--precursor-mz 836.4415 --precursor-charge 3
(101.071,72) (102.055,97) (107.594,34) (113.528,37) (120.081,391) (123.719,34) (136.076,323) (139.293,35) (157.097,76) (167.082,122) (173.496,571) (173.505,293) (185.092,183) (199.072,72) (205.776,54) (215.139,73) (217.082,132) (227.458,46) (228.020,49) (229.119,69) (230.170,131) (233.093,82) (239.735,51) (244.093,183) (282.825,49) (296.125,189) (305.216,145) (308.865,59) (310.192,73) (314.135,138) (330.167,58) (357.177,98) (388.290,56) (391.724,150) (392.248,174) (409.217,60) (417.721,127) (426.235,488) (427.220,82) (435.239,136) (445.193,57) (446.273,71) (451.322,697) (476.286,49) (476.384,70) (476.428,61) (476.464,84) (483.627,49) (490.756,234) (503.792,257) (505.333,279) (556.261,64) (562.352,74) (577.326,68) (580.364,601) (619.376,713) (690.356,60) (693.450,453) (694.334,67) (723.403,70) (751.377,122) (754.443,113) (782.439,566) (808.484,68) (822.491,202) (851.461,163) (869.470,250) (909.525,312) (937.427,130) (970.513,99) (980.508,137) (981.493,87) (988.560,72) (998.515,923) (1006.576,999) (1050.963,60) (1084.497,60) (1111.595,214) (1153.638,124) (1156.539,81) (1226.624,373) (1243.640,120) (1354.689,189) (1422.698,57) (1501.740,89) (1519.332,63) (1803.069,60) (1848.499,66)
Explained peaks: 451.322 y1 +K[+304.2071], 580.364 y2 +E, 693.450 y3 +L, 822.491 y4 +E, 909.525 y5 +S, 1006.576 y6 +P, 503.792 y6^2, 1153.638 y7 +F, 577.326 y7^2, 392.248 b1 +[+304.2071]-S, 505.333 b2 +I, 619.376 b3 +N, 782.439 b4 +Y, 869.470 b5 +S, 998.515 b6 +E, 1111.595 b7 +L, 1226.624 b8 +D, 1354.689 b9 +Q, 562.352 y2-H2O, 988.560 y6-H2O, 690.356 y9-NH3^2, 851.461 b5-H2O, 980.508 b6-H2O, 981.493 b6-NH3, 754.443 a4, 970.513 a6, 157.097 int PS-CO, 167.082 int PS-H2O, 185.092 int PS, 199.072 int SE-H2O, 217.082 int SE, 229.119 int LD, 244.093 int DQ, 296.125 int PSE-H2O, 314.135 int PSE, 330.167 int SEL, 357.177 int LDQ, 427.220 int PSEL, 445.193 int SELD, 556.261 int PSELE, 101.071 Q immonium, 102.055 E immonium, 120.081 F immonium, 136.076 Y immonium, 305.216 cleaved tag
Ranked matches: {"[+304.2071]-SINYSELDQFPSELEK[+304.2071]": "near certain, 99%"}
PTMs: a TMTpro tag on the N-terminus and a TMTpro tag on K16
Matched intensity: 71%
Backbone bonds with an ion: 15 of 15
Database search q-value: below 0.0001
Protein's organism: Mus musculus

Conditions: Taxon: Mus musculus. Digestion enzyme: trypsin. Precursors were fragmented using HCD; instrument: Orbitrap Fusion.